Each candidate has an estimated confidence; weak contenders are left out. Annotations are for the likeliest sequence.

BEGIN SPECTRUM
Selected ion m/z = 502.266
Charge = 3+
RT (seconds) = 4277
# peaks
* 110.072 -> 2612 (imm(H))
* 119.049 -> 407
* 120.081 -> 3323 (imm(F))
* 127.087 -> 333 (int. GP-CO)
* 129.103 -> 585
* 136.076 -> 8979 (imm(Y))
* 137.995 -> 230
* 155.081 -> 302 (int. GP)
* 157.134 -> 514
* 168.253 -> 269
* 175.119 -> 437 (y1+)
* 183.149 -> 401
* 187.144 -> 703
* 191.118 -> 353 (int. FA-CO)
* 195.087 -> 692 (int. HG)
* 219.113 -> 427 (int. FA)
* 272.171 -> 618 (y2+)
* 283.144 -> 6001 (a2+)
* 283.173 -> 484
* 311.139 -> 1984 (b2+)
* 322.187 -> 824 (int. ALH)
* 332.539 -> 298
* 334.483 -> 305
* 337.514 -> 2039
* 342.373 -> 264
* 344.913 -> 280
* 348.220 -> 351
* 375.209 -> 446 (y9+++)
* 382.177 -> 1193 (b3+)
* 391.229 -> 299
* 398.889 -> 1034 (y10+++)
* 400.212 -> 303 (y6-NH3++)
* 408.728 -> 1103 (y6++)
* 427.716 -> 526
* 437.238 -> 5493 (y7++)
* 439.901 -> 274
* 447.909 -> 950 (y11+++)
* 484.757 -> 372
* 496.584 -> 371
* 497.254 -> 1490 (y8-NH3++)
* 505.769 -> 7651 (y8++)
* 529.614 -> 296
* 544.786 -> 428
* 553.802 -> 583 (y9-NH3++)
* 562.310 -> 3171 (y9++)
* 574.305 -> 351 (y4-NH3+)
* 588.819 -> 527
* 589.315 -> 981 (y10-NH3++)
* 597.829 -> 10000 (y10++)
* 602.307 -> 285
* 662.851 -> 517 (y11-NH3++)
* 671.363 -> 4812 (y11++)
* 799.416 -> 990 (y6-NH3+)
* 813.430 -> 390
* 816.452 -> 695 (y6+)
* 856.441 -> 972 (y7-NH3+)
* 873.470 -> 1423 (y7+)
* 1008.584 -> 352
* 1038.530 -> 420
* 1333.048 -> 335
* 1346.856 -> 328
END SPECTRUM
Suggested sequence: YFALHGPQYRPR 99%
Formula: C71H101N21O16; Theoretical neutral mass: 1503.7735 Da; Matched intensity: 85%; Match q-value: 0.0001

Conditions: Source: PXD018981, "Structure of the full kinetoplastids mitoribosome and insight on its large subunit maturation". Species in the dataset: Leishmania tarentolae and Trypanosoma cruzi cruzi. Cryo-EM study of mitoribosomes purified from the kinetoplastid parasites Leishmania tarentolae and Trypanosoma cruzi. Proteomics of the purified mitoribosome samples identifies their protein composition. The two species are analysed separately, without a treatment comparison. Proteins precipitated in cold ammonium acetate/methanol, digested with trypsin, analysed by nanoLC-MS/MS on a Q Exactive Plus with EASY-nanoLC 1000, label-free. Proteolysis was carried out with trypsin.